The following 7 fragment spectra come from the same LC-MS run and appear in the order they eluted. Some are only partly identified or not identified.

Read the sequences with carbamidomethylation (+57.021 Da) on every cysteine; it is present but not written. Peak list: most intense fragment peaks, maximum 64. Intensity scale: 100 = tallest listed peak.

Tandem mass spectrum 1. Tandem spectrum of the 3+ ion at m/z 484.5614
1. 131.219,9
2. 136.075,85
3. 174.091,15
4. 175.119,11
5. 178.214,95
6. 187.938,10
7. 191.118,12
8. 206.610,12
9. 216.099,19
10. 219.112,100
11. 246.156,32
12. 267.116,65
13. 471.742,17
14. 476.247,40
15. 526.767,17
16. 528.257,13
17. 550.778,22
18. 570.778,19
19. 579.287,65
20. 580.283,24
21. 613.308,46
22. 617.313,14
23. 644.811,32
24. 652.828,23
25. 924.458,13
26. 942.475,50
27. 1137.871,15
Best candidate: YMSQSK(gg)HTEAR 0.99
Peak assignments: {"imm Y": 136.075, "a2+": 267.116, "y9++": 579.287, "y7+": 942.475, "y5+": 613.308, "y4+": 476.247, "y2+": 246.156, "y10++": 644.811, "y9-NH3++": 570.778, "SQ internal": 216.099, "y7++": 471.742, "y8-H2O++": 526.767, "y7-H2O+": 924.458, "y1+": 175.119}

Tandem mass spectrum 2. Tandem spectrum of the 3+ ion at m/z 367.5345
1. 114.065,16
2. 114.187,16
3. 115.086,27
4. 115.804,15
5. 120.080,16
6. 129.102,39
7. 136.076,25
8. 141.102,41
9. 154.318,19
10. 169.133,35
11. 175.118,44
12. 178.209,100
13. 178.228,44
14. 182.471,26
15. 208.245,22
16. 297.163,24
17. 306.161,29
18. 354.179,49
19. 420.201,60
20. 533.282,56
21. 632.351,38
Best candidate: EK(gg)PVLNMR 0.99
Peak assignments: {"y3+": 420.201, "y4+": 533.282, "b2-H2O+": 354.179, "y1+": 175.118, "y5+": 632.351, "y2+": 306.161}

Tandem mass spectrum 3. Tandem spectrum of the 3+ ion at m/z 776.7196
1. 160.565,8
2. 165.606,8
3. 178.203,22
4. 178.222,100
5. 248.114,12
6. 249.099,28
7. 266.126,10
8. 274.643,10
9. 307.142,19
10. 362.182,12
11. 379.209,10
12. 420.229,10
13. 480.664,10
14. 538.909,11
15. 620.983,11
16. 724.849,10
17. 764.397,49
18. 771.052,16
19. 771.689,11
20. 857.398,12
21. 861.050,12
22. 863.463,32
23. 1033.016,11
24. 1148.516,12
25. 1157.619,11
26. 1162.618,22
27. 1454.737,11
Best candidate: QHLFYGQYEGK(gg)VSSVALCK 0.90
Peak assignments: {"y7+": 764.397, "y8+": 863.463, "b2-NH3+": 249.099, "y10+": 1162.618, "y2+": 307.142, "precursor-NH3+++": 771.052, "b3-NH3+": 362.182, "b7-NH3+": 857.398, "b2-H2O+": 248.114, "b9-H2O+": 1148.516, "y12+": 1454.737, "b3+": 379.209, "y3+": 420.229, "b2+": 266.126}

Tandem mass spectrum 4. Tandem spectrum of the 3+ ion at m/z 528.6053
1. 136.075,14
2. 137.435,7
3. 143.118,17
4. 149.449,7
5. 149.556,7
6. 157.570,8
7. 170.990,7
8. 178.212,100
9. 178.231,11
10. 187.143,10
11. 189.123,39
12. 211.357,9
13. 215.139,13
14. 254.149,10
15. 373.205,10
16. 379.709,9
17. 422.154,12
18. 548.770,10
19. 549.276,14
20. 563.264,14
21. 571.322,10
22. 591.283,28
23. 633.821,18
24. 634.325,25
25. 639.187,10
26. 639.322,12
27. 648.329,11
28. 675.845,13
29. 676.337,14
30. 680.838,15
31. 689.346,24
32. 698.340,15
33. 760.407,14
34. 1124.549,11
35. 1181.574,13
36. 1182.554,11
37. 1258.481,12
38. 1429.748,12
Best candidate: KNK(gg)FQCGFGLTIG 0.45 or K(gg)NKFQCGFGLTIG 0.45
The peaks do not settle the modification site.
Peak assignments (best match): {"y2+": 189.123, "b9++": 591.283, "b11-H2O++": 689.346, "b11++": 698.340, "b5+": 760.407, "b9+": 1181.574, "b8+": 1124.549}

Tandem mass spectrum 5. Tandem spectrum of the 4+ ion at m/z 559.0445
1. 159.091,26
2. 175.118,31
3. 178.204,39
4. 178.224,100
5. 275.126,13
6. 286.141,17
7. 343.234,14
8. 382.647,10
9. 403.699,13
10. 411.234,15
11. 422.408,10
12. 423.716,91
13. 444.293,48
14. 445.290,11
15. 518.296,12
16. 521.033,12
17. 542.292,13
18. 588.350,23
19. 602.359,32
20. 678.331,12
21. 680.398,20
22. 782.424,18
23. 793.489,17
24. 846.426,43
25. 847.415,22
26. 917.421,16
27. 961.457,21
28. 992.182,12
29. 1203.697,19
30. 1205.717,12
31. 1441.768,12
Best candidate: KVGFVGISNWALDPAK(gg)M(ox)NR 0.90
Peak assignments: {"y6++": 423.716, "y6+": 846.426, "y1+": 175.118, "imm W": 159.091, "b6+": 588.350, "y7+": 961.457, "y6-CH4SO+": 782.424, "PAK(gg) internal": 411.234, "y4+": 678.331}

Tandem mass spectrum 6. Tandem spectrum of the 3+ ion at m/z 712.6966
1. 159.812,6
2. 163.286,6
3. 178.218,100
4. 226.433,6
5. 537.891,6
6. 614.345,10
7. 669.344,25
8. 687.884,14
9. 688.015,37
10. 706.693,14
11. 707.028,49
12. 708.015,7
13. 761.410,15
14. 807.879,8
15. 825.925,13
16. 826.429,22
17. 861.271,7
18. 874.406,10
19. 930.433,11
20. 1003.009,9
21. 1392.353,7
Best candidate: QDK(gg)EFFGLRDYYSLIK 0.90
Peak assignments: {"precursor-NH3+++": 707.028, "y13++ iso1": 826.429, "y12++": 761.410, "precursor-H2O+++": 706.693, "y11++": 687.884, "y13++": 825.925, "b14-NH3++": 930.433, "y10++": 614.345}

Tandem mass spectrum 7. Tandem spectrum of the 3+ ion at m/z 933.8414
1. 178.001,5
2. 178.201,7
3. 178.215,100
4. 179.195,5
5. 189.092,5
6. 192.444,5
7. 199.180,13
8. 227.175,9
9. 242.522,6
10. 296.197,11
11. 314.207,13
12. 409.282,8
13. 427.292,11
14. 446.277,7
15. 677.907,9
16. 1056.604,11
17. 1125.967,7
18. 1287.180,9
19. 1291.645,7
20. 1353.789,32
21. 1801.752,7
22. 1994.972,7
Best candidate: ILSLICNSSSEK(gg)PTVQQLQILWK 0.90
Peak assignments: {"y11+": 1353.789, "a2+": 199.180, "b3+": 314.207, "b4+": 427.292, "b3-H2O+": 296.197, "b2+": 227.175, "y21++": 1287.180, "b4-H2O+": 409.282, "y3+": 446.277}

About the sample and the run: Sample: Homo sapiens. Recorded for this sample: strain: HEK293T; material: cells; genotype: mysterin RING finger and RZ finger mutant (H4014N/H4509A) overexpression; extract: K-ε-GG ubiquitin remnant peptide enrichment. Proteins were cut into peptides with trypsin. Tandem mass spectra were obtained on Orbitrap Fusion Lumos by means of HCD fragmentation.